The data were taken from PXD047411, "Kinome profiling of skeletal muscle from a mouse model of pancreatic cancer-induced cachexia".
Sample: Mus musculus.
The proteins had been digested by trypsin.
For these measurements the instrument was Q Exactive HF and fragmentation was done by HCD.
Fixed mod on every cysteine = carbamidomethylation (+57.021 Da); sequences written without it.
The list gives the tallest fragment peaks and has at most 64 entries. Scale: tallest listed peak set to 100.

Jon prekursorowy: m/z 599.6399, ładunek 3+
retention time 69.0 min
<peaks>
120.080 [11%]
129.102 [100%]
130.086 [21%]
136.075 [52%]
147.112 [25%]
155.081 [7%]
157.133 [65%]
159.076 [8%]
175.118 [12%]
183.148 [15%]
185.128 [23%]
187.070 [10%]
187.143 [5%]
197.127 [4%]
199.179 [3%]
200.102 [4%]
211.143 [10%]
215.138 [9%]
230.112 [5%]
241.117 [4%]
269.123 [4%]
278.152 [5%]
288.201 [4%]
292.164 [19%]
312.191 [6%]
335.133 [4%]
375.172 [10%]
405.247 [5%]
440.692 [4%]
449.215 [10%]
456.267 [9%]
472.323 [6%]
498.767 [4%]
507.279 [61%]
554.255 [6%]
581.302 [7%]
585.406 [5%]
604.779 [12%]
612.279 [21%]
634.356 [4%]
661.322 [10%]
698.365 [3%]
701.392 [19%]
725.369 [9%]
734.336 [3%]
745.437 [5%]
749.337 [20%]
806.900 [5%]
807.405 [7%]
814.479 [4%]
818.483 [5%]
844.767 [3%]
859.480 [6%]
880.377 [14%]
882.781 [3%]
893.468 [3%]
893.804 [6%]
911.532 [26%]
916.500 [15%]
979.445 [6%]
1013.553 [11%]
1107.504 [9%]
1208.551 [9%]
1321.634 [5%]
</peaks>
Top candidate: AIYKLTGAVMHYGNMK, secure
Modified residues: none; Molecular formula: C81H129N21O21S2; Theoretical neutral mass: 1795.9113 Da; Explained intensity: 63%; Cleavages seen: 12 of 15; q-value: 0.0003; From protein: Myosin-4 (Myh4, Q5SX39); Position in protein: 351-366; Protein's organism: Mus musculus; Peptide ends: one end was not made by the enzyme; Stretches of unproven order: A1-I2, G7-A8, G13-N14
Peak labels:
y1-H2O: 129.102
a2: 157.133
immonium Y: 136.075
y1: 147.112
b2: 185.128
y1-NH3: 130.086
y5: 612.279
y6: 749.337
internal YK: 292.164
y7: 880.377
y11++: 604.779
y12++: 661.322
y4: 449.215
y6++: 375.172
y11: 1208.551
y13++: 725.369
y10: 1107.504
internal LT: 215.138
internal TG: 159.076
y14++ isotope: 807.405
y10++: 554.255
y8: 979.445
y12: 1321.634
internal TGA: 230.112
y14++: 806.900
internal LT-CO: 187.143
internal IYK: 405.247
y2: 278.152
internal LT-H2O: 197.127
internal YGN: 335.133
y7++: 440.692